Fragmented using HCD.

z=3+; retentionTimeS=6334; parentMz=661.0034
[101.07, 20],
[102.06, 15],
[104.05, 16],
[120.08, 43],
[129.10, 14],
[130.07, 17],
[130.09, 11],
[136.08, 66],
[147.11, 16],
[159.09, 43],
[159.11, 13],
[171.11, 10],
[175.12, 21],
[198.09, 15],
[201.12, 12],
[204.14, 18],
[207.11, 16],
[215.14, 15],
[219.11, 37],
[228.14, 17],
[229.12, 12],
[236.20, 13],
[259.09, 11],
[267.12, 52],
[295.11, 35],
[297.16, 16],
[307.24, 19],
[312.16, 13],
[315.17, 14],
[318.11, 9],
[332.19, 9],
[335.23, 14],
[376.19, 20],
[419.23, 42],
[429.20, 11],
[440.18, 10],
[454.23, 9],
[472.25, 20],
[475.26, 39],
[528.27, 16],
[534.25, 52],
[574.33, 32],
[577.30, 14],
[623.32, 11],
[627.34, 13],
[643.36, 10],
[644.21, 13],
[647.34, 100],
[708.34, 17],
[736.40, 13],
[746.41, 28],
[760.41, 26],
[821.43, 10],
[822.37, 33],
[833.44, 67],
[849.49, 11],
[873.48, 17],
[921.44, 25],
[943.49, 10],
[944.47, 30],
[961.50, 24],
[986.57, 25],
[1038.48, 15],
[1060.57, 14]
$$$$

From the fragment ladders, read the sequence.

The precursor's neutral mass is 1979.988 Da, given m/z 661.0034 and charge 3+.

Beginning at water plus a proton (19.018), read the y ions from the C-terminus:
y1 147.11: +128.09 = K
y2 204.14: +57.03 = G
y3 332.19: +128.05 = Q
y4 419.23: +87.04 = S
y5 534.25: +115.02 = D
y6 647.34: +113.09 = L/I
y7 746.41: +99.07 = V
y8 833.44: +87.03 = S
y9 961.50: +128.06 = Q
y10 1060.57: +99.07 = V
Interval from the last y ion to the full peptide (MH+): 920.43 = a gap that this step does not resolve

Start at 1.007 (a proton) and follow the b series from the N-terminus:
b2 295.11: +294.10 = a gap (could be F + M(+15.99), or M + Y, in either order)
b? 822.37: +527.26 = a gap that this step does not resolve
b? 921.44: +99.07 = V

The steps fix (294.10 Da)(527.26 Da)VVQSVLDSQGK, where a mass stands for residues that they leave open. L stands for leucine or isoleucine, which have the same mass.

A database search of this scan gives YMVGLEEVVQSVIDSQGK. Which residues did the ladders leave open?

- YM: calculated 294.104, observed 294.10
- VGLEE: calculated 527.259, observed 527.26
Total: 1979.987 Da calculated, 1979.988 Da from the precursor.

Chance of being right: 99%
Peaks accounted for: 101.07 is imm Q, 102.06 is imm E, 104.05 is imm M, 129.10 is y1-H2O, 130.09 is y1-NH3, 136.08 is imm Y, 147.11 is y1, 171.11 is internal-GL, 201.12 is internal-EV-CO, 204.14 is y2, 228.14 is internal-VQ, 229.12 is internal-EV, 259.09 is internal-EE, 267.12 is a2, 295.11 is b2, 315.17 is y3-NH3, 332.19 is y3, 419.23 is y4, 429.20 is internal-GLEE, 472.25 is y9-H2O^2, 534.25 is y5, 647.34 is y6, 746.41 is y7, 822.37 is b7, 833.44 is y8, 921.44 is b8, 943.49 is y9-H2O, 944.47 is y9-NH3, 961.50 is y9, 1060.57 is y10